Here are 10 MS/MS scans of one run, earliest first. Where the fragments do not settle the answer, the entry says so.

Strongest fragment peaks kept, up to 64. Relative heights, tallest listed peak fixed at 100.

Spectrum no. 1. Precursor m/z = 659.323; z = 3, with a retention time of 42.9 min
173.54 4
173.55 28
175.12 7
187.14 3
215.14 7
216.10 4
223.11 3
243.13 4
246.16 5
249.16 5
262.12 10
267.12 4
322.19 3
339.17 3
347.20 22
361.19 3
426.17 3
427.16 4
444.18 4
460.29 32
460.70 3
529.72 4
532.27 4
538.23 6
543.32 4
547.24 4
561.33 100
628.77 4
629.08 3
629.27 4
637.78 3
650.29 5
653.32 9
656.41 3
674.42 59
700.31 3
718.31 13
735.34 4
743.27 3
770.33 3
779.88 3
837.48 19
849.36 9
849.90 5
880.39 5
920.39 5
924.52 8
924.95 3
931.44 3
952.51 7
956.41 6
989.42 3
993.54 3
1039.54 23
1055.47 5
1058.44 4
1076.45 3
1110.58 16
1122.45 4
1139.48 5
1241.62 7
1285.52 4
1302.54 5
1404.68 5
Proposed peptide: QSNNKYMASS[Formyl]YLTLTAR
Match probability: 45%
Runners-up: QSNNKYMAS[Formyl]SYLTLTAR - 45%
Explained peaks (top candidate):
175.12	y1
187.14	internal LT-CO
215.14	internal LT
216.10	b2
246.16	y2
347.20	y3
426.17	b4-H2O
427.16	b4-NH3
444.18	b4
460.29	y4
460.70	b8-NH3^2
543.32	y5-H2O
561.33	y5
653.32	precursor-H2O^3
656.41	y6-H2O
674.42	y6
718.31	b6-NH3
735.34	b6
837.48	y7
849.36	b7-NH3
920.39	b8-NH3
952.51	y8
1039.54	y9
1110.58	y10
1122.45	b10-NH3
1139.48	b10
1241.62	y11
1285.52	b11-NH3
1302.54	b11
1404.68	y12

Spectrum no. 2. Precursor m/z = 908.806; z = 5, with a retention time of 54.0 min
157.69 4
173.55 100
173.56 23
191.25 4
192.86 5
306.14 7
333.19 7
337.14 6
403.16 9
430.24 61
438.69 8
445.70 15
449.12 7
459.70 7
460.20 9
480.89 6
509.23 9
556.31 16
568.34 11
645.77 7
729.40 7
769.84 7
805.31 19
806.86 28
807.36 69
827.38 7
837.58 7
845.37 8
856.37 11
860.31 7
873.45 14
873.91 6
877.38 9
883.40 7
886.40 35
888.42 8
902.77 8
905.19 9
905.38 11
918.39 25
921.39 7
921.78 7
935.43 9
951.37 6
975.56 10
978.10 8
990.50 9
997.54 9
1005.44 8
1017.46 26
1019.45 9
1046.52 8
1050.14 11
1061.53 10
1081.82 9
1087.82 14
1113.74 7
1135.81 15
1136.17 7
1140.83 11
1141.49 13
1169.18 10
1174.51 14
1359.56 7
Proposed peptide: LYC[Carbamidomethyl]HAC[Carbamidomethyl]LVTC[Carbamidomethyl]NSQEAFENHC[Carbamidomethyl]SSLEHAQMVAFDQAVPWK picked at isotope +2
Match probability: 55%
Explained peaks:
333.19	y2
403.16	b6^2
430.24	y3
459.70	b7^2
460.20	b7^2 13C
509.23	b8^2
805.31	b6
918.39	b7
990.50	y8
1017.46	b8
1061.53	y9
1140.83	y29^3
1174.51	y30^3

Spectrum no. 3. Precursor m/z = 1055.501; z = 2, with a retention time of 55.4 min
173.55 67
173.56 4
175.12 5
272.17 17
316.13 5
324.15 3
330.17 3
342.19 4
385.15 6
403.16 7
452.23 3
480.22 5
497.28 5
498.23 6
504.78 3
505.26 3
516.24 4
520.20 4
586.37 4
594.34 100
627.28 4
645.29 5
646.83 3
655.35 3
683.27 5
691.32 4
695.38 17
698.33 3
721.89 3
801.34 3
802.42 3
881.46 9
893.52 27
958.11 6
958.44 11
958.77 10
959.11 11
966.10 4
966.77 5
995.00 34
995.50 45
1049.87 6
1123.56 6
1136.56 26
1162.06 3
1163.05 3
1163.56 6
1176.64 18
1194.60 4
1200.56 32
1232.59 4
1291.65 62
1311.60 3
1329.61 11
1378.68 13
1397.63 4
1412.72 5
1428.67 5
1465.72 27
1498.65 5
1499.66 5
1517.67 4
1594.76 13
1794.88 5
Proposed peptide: no reliable match

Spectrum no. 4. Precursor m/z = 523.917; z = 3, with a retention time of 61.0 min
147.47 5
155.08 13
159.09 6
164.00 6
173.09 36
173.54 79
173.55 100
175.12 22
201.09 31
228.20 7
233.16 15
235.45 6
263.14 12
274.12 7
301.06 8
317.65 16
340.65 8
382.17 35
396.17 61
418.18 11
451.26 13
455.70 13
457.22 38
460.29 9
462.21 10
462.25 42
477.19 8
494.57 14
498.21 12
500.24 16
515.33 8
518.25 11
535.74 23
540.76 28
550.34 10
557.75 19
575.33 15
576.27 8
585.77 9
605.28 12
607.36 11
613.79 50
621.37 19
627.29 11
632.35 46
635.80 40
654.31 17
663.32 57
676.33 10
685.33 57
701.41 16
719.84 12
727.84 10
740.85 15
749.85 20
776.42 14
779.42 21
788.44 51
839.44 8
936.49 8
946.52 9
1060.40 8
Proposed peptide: AEVGVPAEFGIWTR and a calcium ion in place of two protons (+37.947 Da), position not fixed by the fragments
Match probability: 90%
Explained peaks:
159.09	W immonium
173.09	a2
175.12	y1
201.09	b2
457.22	y12^3
462.25	y3
500.24	y13^3
557.75	y9^2
575.33	y4
632.35	y5
635.80	y11^2
676.33	y12-H2O^2
685.33	y12^2
740.85	y13-H2O^2
749.85	y13^2
779.42	y6

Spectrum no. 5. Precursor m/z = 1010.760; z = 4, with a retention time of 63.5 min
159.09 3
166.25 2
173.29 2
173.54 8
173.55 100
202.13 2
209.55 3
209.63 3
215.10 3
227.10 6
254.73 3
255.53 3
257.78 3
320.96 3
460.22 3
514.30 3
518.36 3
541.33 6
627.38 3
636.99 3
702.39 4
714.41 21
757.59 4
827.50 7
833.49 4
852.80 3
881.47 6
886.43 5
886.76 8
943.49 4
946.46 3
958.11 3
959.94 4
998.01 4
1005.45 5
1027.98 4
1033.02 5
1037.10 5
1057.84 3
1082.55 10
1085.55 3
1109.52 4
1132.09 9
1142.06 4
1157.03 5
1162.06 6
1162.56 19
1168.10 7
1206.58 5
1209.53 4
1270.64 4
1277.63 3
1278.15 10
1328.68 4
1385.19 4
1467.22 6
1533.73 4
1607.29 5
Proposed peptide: ALKVEPENPEYNTGYAVVAYRQDLDDNFISLEPLR picked at isotope +1
Match probability: 85%
Intensity explained: 23%
Residues whose order the peaks leave open: A1-E5, P6-N8, P9-Y11, N12-T13, G14-A16, A19-F28, E32-R35
Explained peaks:
514.30	y4
541.33	b5
627.38	y5
714.41	y6
827.50	y7
881.47	b8
1033.02	y17^2
1082.55	y18^2
1132.09	y19^2
1270.64	b11
1277.63	y22^2
1385.19	y24^2
1467.22	b26-H2O^2

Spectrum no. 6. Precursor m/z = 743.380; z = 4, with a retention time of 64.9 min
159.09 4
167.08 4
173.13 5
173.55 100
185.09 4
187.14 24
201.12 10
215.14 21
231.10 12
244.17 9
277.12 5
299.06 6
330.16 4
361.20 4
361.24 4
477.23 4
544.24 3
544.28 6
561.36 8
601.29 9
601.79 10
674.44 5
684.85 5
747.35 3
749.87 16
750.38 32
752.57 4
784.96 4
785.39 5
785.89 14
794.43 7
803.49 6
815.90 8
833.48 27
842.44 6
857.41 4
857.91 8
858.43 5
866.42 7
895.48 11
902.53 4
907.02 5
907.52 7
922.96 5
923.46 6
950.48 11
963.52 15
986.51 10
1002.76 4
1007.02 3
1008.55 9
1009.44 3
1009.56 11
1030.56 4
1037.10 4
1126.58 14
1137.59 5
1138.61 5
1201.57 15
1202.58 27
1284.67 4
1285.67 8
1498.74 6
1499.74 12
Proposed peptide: [Carbamidomethyl]-VKLEHPPDNPPSFDTLYC[Carbamidomethyl]EISITLK
Match probability: 10%
Runners-up: VK[Carbamidomethyl]LEHPPDNPPSFDTLYC[Carbamidomethyl]EISITLK - 10%; VKLEH[Carbamidomethyl]PPDNPPSFDTLYC[Carbamidomethyl]EISITLK - 10%
Explained peaks (top candidate):
361.24	y3
544.28	b9^2
561.36	y5
674.44	y6
684.85	b12^2
749.87	b13-NH3^2
803.49	y7
815.90	b14^2
857.41	b15-H2O^2
857.91	b15-NH3^2
866.42	b15^2
922.96	b16^2
923.46	b16^2 13C
963.52	y8
1126.58	y9
1498.74	b13-NH3

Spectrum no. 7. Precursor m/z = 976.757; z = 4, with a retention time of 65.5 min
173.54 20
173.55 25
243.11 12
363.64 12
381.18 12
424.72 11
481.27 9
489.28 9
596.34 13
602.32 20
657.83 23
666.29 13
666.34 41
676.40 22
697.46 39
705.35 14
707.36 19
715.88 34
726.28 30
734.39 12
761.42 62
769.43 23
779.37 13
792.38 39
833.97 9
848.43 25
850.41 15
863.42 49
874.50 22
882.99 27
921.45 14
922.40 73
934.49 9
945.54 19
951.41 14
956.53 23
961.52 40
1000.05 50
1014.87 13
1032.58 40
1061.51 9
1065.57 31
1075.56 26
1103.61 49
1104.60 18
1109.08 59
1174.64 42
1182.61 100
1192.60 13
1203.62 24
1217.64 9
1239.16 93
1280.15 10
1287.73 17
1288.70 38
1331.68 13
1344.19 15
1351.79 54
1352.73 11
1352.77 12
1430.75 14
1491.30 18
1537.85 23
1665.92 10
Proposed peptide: HWC[Carbamidomethyl]QNPVPGLSLQFIEQKPNALQLQLASTDLSNR picked at isotope +1
Match probability: 55%
Explained peaks:
363.64	b5^2
489.28	y4
705.35	y6
726.28	b5
792.38	y7
863.42	y8
922.40	b7
1217.64	y11
1491.30	y27^2

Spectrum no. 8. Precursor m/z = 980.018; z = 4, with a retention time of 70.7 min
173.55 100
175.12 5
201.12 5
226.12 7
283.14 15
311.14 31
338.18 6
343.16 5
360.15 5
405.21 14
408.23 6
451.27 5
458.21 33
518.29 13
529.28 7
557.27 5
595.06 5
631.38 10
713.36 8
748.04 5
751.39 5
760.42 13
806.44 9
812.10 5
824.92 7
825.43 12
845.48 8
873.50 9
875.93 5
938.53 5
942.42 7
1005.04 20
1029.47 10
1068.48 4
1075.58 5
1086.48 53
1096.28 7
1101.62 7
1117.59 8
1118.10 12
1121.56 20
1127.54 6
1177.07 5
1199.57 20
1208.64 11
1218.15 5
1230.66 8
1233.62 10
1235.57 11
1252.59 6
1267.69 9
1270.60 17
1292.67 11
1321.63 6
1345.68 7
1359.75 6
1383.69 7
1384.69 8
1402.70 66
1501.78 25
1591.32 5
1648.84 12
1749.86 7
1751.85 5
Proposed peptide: FLKSELENIKNIFIFGDPQLSVIALGSNDFDIYR picked at isotope +1
Match probability: 85%
Intensity explained: 30%
Residues whose order the peaks leave open: F1-I14, F15-D17, P18-Q19, L20-S21, N28-D29, F30-D31
Explained peaks:
175.12	y1
338.18	y2
408.23	internal FIF
451.27	y3
529.28	b9-NH3^2
713.36	y5
812.10	b21^3
845.48	b14^2
942.42	y7
1005.04	b17^2
1029.47	y8
1068.48	y9-H2O
1086.48	y9
1117.59	b19^2
1118.10	b19^2 13C
1199.57	y10
1208.64	b21-H2O^2
1252.59	y11-H2O
1270.60	y11
1383.69	y12
1384.69	y12 13C
1591.32	y28-NH3^2

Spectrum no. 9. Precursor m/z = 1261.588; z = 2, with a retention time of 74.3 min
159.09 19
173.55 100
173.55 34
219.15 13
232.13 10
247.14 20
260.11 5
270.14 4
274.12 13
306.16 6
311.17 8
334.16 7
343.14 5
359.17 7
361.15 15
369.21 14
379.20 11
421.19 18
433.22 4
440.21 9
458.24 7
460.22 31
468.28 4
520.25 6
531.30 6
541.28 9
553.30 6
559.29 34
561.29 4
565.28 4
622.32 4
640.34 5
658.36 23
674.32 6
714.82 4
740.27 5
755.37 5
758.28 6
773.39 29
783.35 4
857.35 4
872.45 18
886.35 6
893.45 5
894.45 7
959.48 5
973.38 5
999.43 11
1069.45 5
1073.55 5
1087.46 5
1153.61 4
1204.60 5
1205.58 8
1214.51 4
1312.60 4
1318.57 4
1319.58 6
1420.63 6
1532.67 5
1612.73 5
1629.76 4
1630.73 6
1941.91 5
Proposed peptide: VTC[Carbamidomethyl]VVVDVSEDDPDVQISWFVN
Match probability: 99%
Intensity explained: 44%
Residues whose order the peaks leave open: V1-C3, E10-D12, P13-V15, Q16-S18, V21-N22
Explained peaks:
159.09	W immonium
232.13	y2
343.14	b3-H2O
359.17	internal C[Carbamidomethyl]VV
361.15	b3
379.20	y3
421.19	internal SWF
433.22	internal WFV
440.21	internal PDVQ
458.24	internal C[Carbamidomethyl]VVV
460.22	b4
520.25	internal SWFV
531.30	a5
541.28	b5-H2O
553.30	internal PDVQI
559.29	b5
565.28	y4
658.36	b6
755.37	b7-H2O
773.39	b7
872.45	b8
893.45	y7
959.48	b9
1204.60	y10

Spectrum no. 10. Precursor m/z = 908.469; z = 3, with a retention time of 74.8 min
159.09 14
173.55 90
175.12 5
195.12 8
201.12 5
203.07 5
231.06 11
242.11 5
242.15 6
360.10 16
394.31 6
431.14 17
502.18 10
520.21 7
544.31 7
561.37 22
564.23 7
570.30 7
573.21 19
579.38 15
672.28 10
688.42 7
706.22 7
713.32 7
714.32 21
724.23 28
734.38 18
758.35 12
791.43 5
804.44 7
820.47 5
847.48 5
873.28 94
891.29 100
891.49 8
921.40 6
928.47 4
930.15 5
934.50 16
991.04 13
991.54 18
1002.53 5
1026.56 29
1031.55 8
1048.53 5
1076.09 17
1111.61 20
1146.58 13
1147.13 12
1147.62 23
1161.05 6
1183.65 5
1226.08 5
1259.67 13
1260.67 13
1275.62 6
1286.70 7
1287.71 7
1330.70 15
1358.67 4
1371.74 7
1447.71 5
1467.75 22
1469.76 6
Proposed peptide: DDEAAAVALSSLVHALDELN[Deamidated]MVAIVR
Match probability: 80%
Explained peaks:
175.12	y1
203.07	a2
231.06	b2
242.15	internal AAV
360.10	b3
431.14	b4
502.18	b5
573.21	b6
672.28	b7
688.42	y6
934.50	y17^2
991.04	y18^2
991.54	y18^2 13C
1026.56	y19^2
1076.09	y20^2
1111.61	y21^2
1147.13	y22^2

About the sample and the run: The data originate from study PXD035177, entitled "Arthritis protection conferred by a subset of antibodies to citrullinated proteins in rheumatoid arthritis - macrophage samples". The sample under study is from Mus musculus. The enzyme used for digestion was trypsin. MS instrument: Orbitrap Fusion Lumos | fragmentation: HCD.